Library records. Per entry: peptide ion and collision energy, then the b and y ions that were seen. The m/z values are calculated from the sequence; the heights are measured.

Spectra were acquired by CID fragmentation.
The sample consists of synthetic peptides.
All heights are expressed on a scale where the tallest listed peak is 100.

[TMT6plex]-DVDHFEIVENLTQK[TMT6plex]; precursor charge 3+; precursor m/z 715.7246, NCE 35
(345.197, 9) b1
(348.679, 4) b4²⁺
(376.276, 27) y1
(416.758, 1) y5²⁺
(422.214, 3) b5²⁺
(486.735, 54) b6²⁺
(504.334, 31) y2
(530.814, 2) y7²⁺
(543.277, 65) b7²⁺
(559.292, 4) b3
(587.356, 4) y8²⁺
(592.811, 32) b8²⁺
(605.382, 57) y3
(651.877, 1) y9²⁺
(657.332, 60) b9²⁺
(696.351, 11) b4
(725.411, 1) y10²⁺
(770.896, 100) b11²⁺
(793.941, 1) y11²⁺
(821.420, 28) b12²⁺
(832.509, 18) y5
(843.420, 4) b5
(885.449, 24) b13²⁺
(900.988, 4) y13²⁺
(961.552, 16) y6
(972.462, 6) b6
(1060.620, 6) y7
(1085.547, 6) b7
(1173.704, 2) y8
(1184.615, 4) b8
(1313.657, 2) b9

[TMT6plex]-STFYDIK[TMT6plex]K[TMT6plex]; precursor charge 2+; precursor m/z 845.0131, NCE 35
(317.202, 21) b1
(376.276, 100) y1
(418.250, 30) b2
(481.326, 13) y4²⁺
(562.858, 14) y5²⁺
(565.318, 66) b3
(636.392, 16) y6²⁺
(657.379, 55) b7²⁺
(686.916, 35) y7²⁺
(728.382, 75) b4
(733.534, 79) y2
(846.618, 75) y3
(956.493, 31) b6
(961.645, 64) y4
(1124.708, 61) y5
(1271.776, 34) y6
(1313.751, 51) b7
(1372.824, 32) y7

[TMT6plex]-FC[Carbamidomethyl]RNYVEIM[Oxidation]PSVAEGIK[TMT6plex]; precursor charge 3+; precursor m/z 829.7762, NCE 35
(376.276, 48) y1
(377.239, 12) b1
(485.742, 7) b5²⁺
(489.360, 19) y2
(515.311, 12) y8²⁺
(535.276, 7) b6²⁺
(537.269, 2) b2
(546.381, 48) y3
(588.828, 5) y9²⁺
(599.797, 64) b7²⁺
(656.339, 50) b8²⁺
(675.424, 40) y4
(693.370, 5) b3
(709.892, 5) y11²⁺
(729.857, 100) b9²⁺
(746.461, 71) y5
(759.426, 10) y12²⁺
(778.384, 10) b10²⁺
(807.413, 10) b4
(821.900, 10) b11²⁺
(845.529, 17) y6
(871.434, 24) b12²⁺
(897.979, 2) y14²⁺
(906.952, 12) b13²⁺
(932.561, 10) y7
(970.477, 2) b5
(971.474, 26) b14²⁺
(976.030, 5) y15²⁺
(999.984, 5) b15²⁺
(1029.614, 69) y8
(1056.045, 5) y16²⁺
(1056.526, 14) b16²⁺
(1069.545, 7) b6
(1176.650, 5) y9
(1198.588, 14) b7
(1289.734, 5) y10
(1311.672, 12) b8
(1458.707, 10) b9

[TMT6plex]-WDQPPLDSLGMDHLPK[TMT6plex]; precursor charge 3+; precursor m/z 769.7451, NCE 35
(362.239, 2) y4²⁺
(376.276, 21) y1
(416.250, 3) b1
(473.328, 100) y2
(485.273, 2) y6²⁺
(513.784, 3) y7²⁺
(531.276, 25) b2
(570.326, 2) y8²⁺
(586.413, 16) y3
(613.842, 9) y9²⁺
(659.335, 29) b3
(671.355, 3) y10²⁺
(723.471, 10) y4
(727.897, 8) y11²⁺
(756.388, 5) b4
(776.424, 2) y12²⁺
(824.950, 11) y13²⁺
(838.498, 10) y5
(853.441, 2) b5
(861.411, 63) b13²⁺
(888.979, 4) y14²⁺
(917.953, 52) b14²⁺
(946.493, 4) y15²⁺
(966.525, 8) b6
(969.539, 3) y6
(1026.560, 8) y7
(1081.552, 17) b7
(1168.584, 4) b8
(1226.677, 2) y9
(1281.668, 4) b9
(1338.689, 3) b10
(1469.730, 3) b11
(1584.757, 11) b12

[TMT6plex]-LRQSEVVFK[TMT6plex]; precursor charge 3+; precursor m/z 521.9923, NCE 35
(250.181, 6) b2²⁺
(262.176, 3) y2²⁺
(314.211, 6) b3²⁺
(343.254, 7) b1
(357.727, 5) b4²⁺
(361.244, 2) y4²⁺
(376.276, 60) y1
(422.248, 100) b5²⁺
(425.765, 63) y5²⁺
(469.281, 3) y6²⁺
(471.782, 45) b6²⁺
(499.355, 16) b2
(594.851, 21) b8²⁺
(611.361, 14) y8²⁺
(622.413, 40) y3
(627.414, 2) b3
(721.481, 23) y4
(843.489, 7) b5
(850.524, 4) y5
(937.556, 3) y6
(942.557, 12) b6
(1041.625, 6) b7
(1065.614, 2) y7
(1188.694, 2) b8

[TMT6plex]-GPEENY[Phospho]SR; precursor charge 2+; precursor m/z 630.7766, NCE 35
(262.151, 5) y2
(287.192, 39) b1
(384.244, 5) b2
(439.158, 2) y6²⁺
(487.684, 12) y7²⁺
(505.181, 12) y3
(513.287, 100) b3
(619.224, 44) y4
(642.330, 63) b4
(748.266, 14) y5
(756.373, 43) b5
(877.309, 6) y6
(974.362, 62) y7
(999.402, 31) b6
(1086.434, 46) b7

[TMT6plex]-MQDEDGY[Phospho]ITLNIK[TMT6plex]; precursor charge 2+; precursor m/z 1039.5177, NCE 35
(361.211, 7) b1
(376.276, 39) y1
(489.360, 29) y2
(587.328, 3) y7²⁺
(603.403, 27) y3
(604.296, 67) b3
(716.487, 15) y4
(733.339, 34) b4
(737.873, 2) y10²⁺
(817.534, 25) y5
(848.366, 100) b5
(859.416, 6) y12²⁺
(905.387, 10) b6
(930.619, 18) y6
(1148.417, 19) b7
(1173.648, 2) y7
(1230.670, 69) y8
(1261.501, 11) b8
(1345.697, 15) y9
(1362.549, 6) b9
(1474.739, 7) y10
(1475.633, 13) b10
(1589.766, 17) y11
(1702.760, 27) b12

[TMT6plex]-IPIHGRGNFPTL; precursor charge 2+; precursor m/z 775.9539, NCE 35
(330.202, 3) y3
(343.254, 37) b1
(440.307, 1) b2
(477.271, 1) y4
(499.762, 3) y9²⁺
(537.822, 3) b8²⁺
(553.391, 5) b3
(604.830, 13) y11²⁺
(611.356, 6) b9²⁺
(659.883, 3) b10²⁺
(690.450, 5) b4
(710.407, 21) b11²⁺
(747.471, 2) b5
(861.458, 8) y8
(903.573, 1) b6
(998.517, 4) y9
(1074.637, 2) b8
(1111.601, 2) y10
(1208.653, 100) y11
(1221.705, 3) b9